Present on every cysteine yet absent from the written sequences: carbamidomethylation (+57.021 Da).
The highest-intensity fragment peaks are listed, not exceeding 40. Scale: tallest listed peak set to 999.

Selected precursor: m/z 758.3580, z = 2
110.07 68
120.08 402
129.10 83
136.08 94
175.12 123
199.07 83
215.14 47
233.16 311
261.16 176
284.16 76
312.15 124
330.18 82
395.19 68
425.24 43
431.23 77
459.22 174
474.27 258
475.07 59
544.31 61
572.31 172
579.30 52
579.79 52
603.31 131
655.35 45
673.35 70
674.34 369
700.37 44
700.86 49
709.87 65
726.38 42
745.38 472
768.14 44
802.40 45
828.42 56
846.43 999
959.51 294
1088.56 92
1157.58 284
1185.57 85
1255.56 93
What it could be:
- FLS[+79.9663]ELTAAEGLER, 99%
Elemental formula: C63H103N16O25P | Calculated mass: 1514.7018 Da | Backbone bonds with an ion: 9 of 12
Interpreted peaks:
846.43  y8
745.38  y7
120.08  imm. F
674.34  y6
233.16  a2
959.51  y9
1157.58  y11-H3PO4
474.27  y4
261.16  b2
459.22  b4-H3PO4
572.31  b5-H3PO4
603.31  y5
175.12  y1
1255.56  y11
1088.56  y10
330.18  b3-H3PO4
673.35  b6-H3PO4
828.42  y8-H2O
579.79  y11-H3PO4²⁺ isotope
579.30  y11-H3PO4²⁺
215.14  int LT

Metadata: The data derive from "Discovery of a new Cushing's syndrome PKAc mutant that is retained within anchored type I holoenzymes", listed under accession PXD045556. Species in the dataset: Escherichia coli and Homo sapiens.